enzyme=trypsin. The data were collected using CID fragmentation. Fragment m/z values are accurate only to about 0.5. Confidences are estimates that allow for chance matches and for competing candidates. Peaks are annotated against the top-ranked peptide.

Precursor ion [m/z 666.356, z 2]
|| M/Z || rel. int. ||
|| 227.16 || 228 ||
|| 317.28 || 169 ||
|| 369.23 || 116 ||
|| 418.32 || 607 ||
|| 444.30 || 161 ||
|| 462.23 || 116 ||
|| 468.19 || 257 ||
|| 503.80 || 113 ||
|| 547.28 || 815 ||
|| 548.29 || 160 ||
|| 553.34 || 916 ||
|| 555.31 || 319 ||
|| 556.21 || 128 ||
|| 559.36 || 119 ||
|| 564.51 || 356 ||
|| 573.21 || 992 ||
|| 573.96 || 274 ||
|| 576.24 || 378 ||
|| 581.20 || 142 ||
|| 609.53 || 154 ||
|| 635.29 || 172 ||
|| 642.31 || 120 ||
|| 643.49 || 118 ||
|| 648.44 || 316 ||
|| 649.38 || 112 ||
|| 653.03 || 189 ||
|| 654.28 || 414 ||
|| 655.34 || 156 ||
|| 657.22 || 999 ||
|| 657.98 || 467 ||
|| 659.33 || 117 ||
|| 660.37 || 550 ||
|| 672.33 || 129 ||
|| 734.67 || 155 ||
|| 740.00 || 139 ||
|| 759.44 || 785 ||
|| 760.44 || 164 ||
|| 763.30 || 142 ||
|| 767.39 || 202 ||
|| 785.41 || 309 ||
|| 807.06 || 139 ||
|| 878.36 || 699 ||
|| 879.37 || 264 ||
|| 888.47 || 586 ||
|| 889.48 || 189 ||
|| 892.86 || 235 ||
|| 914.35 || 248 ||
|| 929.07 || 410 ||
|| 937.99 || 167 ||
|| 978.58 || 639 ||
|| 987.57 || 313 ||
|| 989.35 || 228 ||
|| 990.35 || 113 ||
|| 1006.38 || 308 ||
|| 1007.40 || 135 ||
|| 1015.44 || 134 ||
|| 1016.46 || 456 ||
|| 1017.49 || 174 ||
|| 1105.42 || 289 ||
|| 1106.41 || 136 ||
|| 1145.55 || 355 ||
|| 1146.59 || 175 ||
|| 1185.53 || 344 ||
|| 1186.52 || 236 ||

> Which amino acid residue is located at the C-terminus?
It is lysine (K).

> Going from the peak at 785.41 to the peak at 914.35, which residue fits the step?
The spacing comes out at 128.94. That corresponds to glutamate (E), residue mass 129.04.

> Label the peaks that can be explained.
y3 at 317.28, y4 at 418.32, y5 at 547.28, y6 at 660.37, y7 at 759.44, y8 at 888.47, y9 at 1016.46, y10 at 1145.55, b4 at 444.30, b5 at 573.21, b6 at 672.33, b7 at 785.41, b8 at 914.35, b9 at 1015.44, b11 at 1185.53, y6-H2O at 642.31, b5-H2O at 555.31, b6-H2O at 654.28, b7-H2O at 767.39, p-H2O++ at 657.22, y5 iso1 at 548.29, b6-H2O iso1 at 655.34, y7 iso1 at 760.44, y8 iso1 at 889.48, y9 iso1 at 1017.49, y10 iso1 at 1146.59, b11 iso1 at 1186.52

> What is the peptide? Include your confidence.
SVEQEVLETGIK
Certainty: very high, 99%
Next best: none found